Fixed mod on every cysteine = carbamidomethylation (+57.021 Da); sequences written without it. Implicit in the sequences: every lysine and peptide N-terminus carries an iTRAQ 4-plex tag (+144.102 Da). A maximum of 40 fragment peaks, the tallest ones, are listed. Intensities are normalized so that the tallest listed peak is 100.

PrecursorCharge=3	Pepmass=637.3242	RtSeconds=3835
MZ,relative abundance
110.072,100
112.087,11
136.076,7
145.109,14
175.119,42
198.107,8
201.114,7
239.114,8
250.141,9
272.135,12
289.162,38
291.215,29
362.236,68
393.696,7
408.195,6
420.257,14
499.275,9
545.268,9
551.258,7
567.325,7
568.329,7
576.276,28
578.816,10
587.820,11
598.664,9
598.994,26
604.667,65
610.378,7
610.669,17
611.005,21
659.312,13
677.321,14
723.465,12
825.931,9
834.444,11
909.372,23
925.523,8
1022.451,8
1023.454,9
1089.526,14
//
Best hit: RES(+79.97)LSTSSDLYKR
Confidence: 85%
PTMs: phosphorylation on S3; Molecular formula: C72[13C]6H133N22[15N]2O29P; Cleavages seen: 4 of 12; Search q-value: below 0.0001; Protein match: Pumilio homolog 2 (Pum2, Q80U58); Location: 585-597; Protein's organism: Mus musculus; Measured neutral mass: 1908.951 Da
Annotation: 362.24 -> y4^2 | 604.67 -> parent-H3PO4^3 | 175.12 -> y1 | 1089.53 -> b9-H3PO4 | 145.11 -> intact tag | 723.47 -> y4 | 112.09 -> R-NH3 immonium | 250.14 -> b3-H3PO4^2 | 499.28 -> b3-H3PO4 | 545.27 -> b9-H3PO4^2 | 925.52 -> y6 | 610.38 -> y3 | 136.08 -> Y immonium

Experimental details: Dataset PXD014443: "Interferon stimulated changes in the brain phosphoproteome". The sample was prepared from Mus musculus. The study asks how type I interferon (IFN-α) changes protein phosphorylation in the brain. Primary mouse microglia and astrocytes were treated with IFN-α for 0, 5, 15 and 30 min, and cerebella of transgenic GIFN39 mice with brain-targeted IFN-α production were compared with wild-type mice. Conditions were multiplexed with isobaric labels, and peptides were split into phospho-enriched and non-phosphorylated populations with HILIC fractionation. Recorded for this sample: material: primary astrocytes; extract: singly phosphorylated peptides; fraction: 2. Digest: trypsin. The mass spectrometer used for acquisition was Q Exactive.